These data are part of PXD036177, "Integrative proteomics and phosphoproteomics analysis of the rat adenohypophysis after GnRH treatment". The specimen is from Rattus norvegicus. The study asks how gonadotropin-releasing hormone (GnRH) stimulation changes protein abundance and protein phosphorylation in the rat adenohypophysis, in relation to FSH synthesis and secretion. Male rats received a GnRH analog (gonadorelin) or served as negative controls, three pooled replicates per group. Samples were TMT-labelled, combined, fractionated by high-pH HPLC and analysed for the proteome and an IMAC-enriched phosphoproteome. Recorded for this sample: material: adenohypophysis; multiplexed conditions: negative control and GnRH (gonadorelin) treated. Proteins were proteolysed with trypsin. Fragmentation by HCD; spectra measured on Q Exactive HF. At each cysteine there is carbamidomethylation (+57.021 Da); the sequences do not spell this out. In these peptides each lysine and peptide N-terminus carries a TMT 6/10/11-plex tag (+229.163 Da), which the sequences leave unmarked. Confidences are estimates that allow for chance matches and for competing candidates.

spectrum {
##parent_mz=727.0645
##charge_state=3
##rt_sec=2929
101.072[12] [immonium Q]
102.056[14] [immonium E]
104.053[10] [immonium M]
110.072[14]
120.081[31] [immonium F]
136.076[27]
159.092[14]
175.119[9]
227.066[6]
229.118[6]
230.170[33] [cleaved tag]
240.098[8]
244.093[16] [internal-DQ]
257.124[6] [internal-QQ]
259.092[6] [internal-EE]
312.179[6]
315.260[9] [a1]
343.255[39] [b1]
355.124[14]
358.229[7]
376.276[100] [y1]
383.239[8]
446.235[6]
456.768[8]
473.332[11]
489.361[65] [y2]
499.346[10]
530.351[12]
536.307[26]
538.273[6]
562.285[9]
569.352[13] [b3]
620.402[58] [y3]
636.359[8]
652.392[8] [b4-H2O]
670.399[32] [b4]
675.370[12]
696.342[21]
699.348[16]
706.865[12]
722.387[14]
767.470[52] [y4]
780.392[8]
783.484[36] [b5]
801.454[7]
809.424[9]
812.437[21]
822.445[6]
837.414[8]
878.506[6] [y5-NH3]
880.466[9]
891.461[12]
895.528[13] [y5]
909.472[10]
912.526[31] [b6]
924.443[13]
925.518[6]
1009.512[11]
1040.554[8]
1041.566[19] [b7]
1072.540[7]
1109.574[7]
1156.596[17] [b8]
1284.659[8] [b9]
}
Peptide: IPETLEEDQQFMLK (confidence 0.99)
Formula: C92[13C]8H161N19[15N]2O30S
Error: +3.1 ppm
Explained intensity: 59%
Cleavages seen: 12 of 13
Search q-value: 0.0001
Protein: SEC63 homolog, protein translocation regulator (Sec63, A0A8I5ZYJ9)
Taxon: Rattus norvegicus
Residues the ladder does not order: P2-E3
Probable co-eluting peptide: QPDELLDSMSDWCK (3+), giving y2 536.307, b4 699.348, y3 722.387, b5 812.437, y4 837.414, y5 924.443, b6 925.518, b7 1040.554